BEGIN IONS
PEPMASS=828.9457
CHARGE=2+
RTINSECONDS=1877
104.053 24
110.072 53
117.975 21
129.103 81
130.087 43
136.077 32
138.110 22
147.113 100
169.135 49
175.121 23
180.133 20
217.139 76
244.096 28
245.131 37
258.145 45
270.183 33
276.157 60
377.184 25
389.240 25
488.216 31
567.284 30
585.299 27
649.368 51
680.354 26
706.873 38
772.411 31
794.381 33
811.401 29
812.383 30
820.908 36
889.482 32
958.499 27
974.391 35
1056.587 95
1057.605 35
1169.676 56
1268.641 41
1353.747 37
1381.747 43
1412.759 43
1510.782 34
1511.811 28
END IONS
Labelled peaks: y1 = 147.113 | y2 = 276.157 | y3 = 389.240 | y9 = 1056.587 | y10 = 1169.676 | y11++ = 649.368 | y12 = 1412.759 | y12++ = 706.873 | y13++ = 772.411 | b2 = 245.131 | b4 = 488.216 | b8 = 958.499 | b10++ = 585.299 | b11 = 1268.641 | b12 = 1381.747 | b13 = 1510.782 | y1-H2O = 129.103 | y1-NH3 = 130.087 | y2-H2O = 258.145 | a2 = 217.139 | a12 = 1353.747 | int DQ = 244.096 | imm. M = 104.053
Top hit: LMDQINSRPNVLEK
Match confidence: confident
Modified residues: none | Theoretical neutral mass: 1655.8665 Da | Intensity explained: 64% | Cleavages seen: 10 of 13 | Species: Saccharomyces cerevisiae | Precursor neutral mass: 1655.877 Da

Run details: The analysed material came from Saccharomyces cerevisiae. The sample: material: mitochondria; genotype: fmp40 deletion; method: Orbitrap Exploris 480, DDA positive mode. The proteins were cleaved with trypsin. The peptide ions were fragmented by HCD.